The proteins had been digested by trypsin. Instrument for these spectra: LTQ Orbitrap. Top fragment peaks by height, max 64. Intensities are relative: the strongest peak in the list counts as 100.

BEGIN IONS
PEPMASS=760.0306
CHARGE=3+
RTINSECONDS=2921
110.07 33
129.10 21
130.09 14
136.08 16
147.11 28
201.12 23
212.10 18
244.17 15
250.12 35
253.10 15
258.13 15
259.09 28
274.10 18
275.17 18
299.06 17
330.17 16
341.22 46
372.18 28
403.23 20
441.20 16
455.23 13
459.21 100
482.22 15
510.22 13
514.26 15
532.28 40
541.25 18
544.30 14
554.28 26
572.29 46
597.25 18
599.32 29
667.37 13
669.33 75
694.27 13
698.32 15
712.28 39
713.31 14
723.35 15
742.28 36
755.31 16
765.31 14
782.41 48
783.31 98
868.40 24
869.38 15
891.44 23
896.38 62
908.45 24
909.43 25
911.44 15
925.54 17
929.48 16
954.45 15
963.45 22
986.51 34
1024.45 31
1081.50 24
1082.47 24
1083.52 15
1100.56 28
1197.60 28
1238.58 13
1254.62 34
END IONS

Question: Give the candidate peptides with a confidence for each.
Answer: AWDHSDALQGPNGFLHEQGAK [confident, 99%]

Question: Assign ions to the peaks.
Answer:
b7: 783.31
y6: 669.33
b8: 896.38
y7: 782.41
y5: 532.28
y12: 1254.62
y9: 986.51
imm H: 110.07
b9: 1024.45
y10: 1100.56
y11: 1197.60
y1: 147.11
a8: 868.40
y2-NH3: 201.12
y1-H2O: 129.10
y4: 403.23
b5: 597.25
SDA internal: 274.10
PN internal: 212.10
y3: 275.17
y8: 929.48
a7: 755.31
y5-H2O: 514.26
b2: 258.13
y10-NH3: 1083.52
y1-NH3: 130.09
b7-H2O: 765.31
b6-H2O: 694.27

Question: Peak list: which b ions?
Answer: b2, b5, b7, b8 and b9.

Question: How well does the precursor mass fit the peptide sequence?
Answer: +6.0 ppm, based on a calculated m/z of 760.0260.

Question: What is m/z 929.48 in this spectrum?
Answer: The peak at m/z 929.48 comes from y8, that is, the last 8 residues (FLHEQGAK), charge 1+.

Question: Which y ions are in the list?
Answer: y1, y3, y4, y5, y6, y7, y8, y9, y10, y11 and y12.